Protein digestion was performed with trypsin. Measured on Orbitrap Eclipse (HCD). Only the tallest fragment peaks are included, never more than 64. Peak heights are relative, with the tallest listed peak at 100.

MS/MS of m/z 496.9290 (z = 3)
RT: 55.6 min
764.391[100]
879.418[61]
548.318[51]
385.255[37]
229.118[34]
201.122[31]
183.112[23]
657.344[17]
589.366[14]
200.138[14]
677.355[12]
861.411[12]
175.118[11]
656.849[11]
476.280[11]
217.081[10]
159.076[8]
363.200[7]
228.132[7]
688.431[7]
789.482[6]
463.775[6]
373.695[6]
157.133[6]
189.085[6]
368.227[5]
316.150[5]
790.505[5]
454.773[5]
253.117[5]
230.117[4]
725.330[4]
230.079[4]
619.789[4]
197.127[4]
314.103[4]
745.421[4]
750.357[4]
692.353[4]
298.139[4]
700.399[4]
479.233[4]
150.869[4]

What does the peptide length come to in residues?
13 residues long.

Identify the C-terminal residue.
Arginine (R)

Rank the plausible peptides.
SAQFEHTVLITSR - 0.99

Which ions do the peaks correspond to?
657.344 y11-NH3 2+; 589.366 y5; 175.118 y1; 656.849 y11-H2O 2+; 476.280 y4; 159.076 b2; 363.200 y3; 688.431 y6; 789.482 y7; 463.775 y8 2+; 454.773 y8-H2O 2+
Further peaks fit a co-eluting peptide: LDSEYPLR (2+), giving 229.118 b2; 316.150 b3; 385.255 y3; 548.318 y4; 677.355 y5; 764.391 y6; 879.418 y7